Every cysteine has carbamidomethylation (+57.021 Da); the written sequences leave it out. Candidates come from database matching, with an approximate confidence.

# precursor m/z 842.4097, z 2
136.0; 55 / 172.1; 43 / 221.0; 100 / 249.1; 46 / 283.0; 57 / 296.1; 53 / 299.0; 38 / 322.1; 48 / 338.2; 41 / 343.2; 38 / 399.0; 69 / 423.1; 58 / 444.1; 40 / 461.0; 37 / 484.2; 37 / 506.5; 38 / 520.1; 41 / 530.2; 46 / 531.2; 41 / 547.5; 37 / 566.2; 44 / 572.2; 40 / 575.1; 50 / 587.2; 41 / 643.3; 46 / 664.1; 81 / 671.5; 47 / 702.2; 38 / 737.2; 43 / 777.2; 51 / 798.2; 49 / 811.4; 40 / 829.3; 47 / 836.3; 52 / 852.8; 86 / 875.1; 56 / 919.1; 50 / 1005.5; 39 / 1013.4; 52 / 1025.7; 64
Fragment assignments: 530.2 = y4, 643.3 = y5, 1013.4 = y9, 249.1 = b2, 572.2 = b4, 221.0 = a2, 136.0 = immonium Y
Proposed peptide: TFCYVADAIIGYYK
Match probability: 0.90
Alternatives: none found
Mods: only the fixed ones
Molecular formula: C80H114N16O22S
Intensity explained: 19%
Bonds covered: 5 of 13
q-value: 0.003
Order taken from the database: T1-F2, C3-Y4, A6-I9, G11-K14

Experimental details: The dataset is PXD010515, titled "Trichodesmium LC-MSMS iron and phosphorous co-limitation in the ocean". The sample was obtained from Trichodesmium erythraeum IMS101. The peptides come from proteins digested with trypsin. The data come from Orbitrap Fusion. Low-resolution MS/MS; allow 0.5 m/z on fragment masses.